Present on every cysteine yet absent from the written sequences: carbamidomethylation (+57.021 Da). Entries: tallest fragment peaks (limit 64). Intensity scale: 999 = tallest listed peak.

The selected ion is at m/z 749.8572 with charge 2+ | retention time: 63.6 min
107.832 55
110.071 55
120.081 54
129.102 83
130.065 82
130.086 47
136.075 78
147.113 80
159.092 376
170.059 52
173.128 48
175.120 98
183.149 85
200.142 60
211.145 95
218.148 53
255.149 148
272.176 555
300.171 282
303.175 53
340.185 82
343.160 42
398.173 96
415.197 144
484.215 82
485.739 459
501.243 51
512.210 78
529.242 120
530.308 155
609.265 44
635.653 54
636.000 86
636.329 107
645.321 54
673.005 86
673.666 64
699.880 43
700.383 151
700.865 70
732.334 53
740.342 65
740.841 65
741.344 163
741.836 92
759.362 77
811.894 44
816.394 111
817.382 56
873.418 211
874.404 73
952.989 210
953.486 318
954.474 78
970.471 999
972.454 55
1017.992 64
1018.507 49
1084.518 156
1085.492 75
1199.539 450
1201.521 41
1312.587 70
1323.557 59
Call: WLDNPGGNDGGLGAR
Confidence: very strong
PTMs: none
Elemental formula: C63H95N21O22
Precursor mass error: +2.5 ppm
Explained intensity: 59%
Cleavages seen: 10 of 14
Protein: Vinculin (WBGene00276993, A0A2A6BYP4)
Residues: 461-475
Fragment matches: 175.120: y1; 303.175: y3; 530.308: y6; 645.321: y7; 759.362: y8; 816.394: y9; 873.418: y10; 970.471: y11; 485.739: y11^2; 1084.518: y12; 1199.539: y13; 300.171: b2; 415.197: b3; 529.242: b4; 740.342: b7; 512.210: b4-17; 609.265: b5-17; 272.176: a2; 501.243: a4; 740.841: precursor-18^2; 741.344: precursor-17^2; 343.160: LDN internal; 159.092: immonium W

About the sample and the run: Organisms in this study: Caenorhabditis briggsae and Pristionchus pacificus. Sample details: material: whole animals (gravid adults); genotype: wild type; treatment: IgG control (rabbit IgG); time: adult; extract: immunoprecipitation. Enzymatic digestion was performed using trypsin. Note that the data were acquired on Q Exactive Plus with HCD fragmentation.